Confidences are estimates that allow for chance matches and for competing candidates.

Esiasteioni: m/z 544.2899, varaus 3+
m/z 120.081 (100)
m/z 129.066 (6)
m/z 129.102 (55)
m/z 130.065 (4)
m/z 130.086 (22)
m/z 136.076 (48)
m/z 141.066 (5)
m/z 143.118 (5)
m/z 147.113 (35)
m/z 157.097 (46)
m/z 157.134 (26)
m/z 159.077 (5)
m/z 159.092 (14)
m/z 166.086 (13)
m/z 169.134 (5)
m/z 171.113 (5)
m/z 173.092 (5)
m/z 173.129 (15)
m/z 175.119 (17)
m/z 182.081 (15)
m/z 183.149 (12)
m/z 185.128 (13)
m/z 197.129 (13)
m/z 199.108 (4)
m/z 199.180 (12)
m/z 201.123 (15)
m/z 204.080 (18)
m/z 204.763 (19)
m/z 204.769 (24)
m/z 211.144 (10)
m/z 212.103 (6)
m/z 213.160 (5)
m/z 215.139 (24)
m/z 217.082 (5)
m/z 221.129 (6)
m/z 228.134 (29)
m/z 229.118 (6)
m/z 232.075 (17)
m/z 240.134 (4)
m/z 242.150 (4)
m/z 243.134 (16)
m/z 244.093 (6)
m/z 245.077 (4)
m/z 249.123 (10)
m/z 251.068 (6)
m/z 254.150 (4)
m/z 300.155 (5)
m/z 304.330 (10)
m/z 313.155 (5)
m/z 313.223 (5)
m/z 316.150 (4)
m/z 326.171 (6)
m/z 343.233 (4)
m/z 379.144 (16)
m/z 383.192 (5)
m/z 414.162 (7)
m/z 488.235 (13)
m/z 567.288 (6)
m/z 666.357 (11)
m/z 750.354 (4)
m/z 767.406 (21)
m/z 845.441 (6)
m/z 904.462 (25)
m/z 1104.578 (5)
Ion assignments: a2+ = 129.10 | immonium Y = 136.08 | b2+ = 157.10 | y1+ = 182.08 | b3+ = 228.13 | internal GAL = 242.15 | internal ALD = 300.16 | y5+ = 567.29 | y6+ = 666.36 | y7+ = 767.41 | y8+ = 904.46 | y10+ = 1104.58
Suggested sequence: VGALDATVHTVTAGRY (99%)
Modified residues: none | Calculated monoisotopic mass: 1629.8475 Da | Precursor error: +0.2 ppm | Explained intensity: 30%

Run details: The sample was digested using trypsin. Spectra were acquired on Q Exactive.